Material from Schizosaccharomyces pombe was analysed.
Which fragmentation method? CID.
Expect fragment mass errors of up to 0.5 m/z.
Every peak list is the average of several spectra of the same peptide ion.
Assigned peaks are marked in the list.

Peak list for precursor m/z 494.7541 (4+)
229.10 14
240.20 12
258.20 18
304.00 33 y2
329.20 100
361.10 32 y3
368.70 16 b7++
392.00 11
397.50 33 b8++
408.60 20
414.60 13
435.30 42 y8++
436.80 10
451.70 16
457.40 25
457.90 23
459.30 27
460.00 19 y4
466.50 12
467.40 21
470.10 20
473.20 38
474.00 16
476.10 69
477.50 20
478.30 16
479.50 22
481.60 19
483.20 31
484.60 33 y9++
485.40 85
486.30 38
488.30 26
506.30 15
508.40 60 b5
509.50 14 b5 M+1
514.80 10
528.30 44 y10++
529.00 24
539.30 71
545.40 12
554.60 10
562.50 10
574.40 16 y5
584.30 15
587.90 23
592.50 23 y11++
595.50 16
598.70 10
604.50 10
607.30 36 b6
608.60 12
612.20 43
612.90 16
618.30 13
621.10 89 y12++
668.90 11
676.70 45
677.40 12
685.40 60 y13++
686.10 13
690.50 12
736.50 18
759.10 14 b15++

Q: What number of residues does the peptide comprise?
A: Peptide length = 19 residues.

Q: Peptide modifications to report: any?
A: No, none to report.

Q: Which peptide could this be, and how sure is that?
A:
  HSLGIVEGQSVSHANVGER	99%